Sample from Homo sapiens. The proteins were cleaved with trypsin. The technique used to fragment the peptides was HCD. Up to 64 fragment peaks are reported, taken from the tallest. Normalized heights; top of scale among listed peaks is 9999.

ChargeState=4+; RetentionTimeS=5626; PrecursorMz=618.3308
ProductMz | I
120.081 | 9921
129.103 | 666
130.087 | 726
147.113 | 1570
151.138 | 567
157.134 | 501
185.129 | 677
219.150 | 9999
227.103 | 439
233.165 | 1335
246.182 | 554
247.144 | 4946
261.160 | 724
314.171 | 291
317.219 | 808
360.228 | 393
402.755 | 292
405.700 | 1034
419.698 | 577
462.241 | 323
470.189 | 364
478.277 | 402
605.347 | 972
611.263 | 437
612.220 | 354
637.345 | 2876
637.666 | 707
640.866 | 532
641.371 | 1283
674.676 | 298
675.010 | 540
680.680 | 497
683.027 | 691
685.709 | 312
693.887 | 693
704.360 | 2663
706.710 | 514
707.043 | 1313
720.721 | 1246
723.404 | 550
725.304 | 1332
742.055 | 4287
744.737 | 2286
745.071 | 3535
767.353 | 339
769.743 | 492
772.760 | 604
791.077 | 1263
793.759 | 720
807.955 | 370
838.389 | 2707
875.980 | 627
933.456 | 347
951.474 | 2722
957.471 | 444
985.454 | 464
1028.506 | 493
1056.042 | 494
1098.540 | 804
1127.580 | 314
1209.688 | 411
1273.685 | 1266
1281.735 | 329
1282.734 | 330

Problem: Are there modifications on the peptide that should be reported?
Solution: Yes, report carbamidomethylation on C6 and oxidation on M16.

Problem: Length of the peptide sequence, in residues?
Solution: Number of residues: 21.

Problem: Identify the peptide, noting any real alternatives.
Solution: VFLAEC[+57.0215]HNLLPEQDKM[+15.9949]LVAVK [0.99]

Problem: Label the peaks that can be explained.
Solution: 147.113 [y1 +K]; 246.182 [y2 +V]; 317.219 [y3 +A]; 402.755 [y7++]; 1273.685 [y11]; 637.345 [y11++]; 693.887 [y12++ +L]; 875.980 [y15++ +HNL]; 637.666 [y16+++ +C[+57.0215]]; 680.680 [y17+++ +E]; 1056.042 [y18++ +A]; 704.360 [y18+++]; 742.055 [y19+++ +L]; 791.077 [y20+++ +F]; 247.144 [b2 +VF]; 360.228 [b3 +L]; 129.103 [y1-H2O]; 130.087 [y1-NH3]; 1209.688 [y11-CH4SO]; 605.347 [y11-CH4SO++]; 219.150 [a2]; 157.134 [internal LA-CO]; 185.129 [internal LA]; 227.103 [internal PE]; 233.165 [internal FL-CO]; 261.160 [internal FL]; 314.171 [internal LAE]; 470.189 [internal PEQD]; 478.277 [internal HNLL]; 120.081 [immonium F]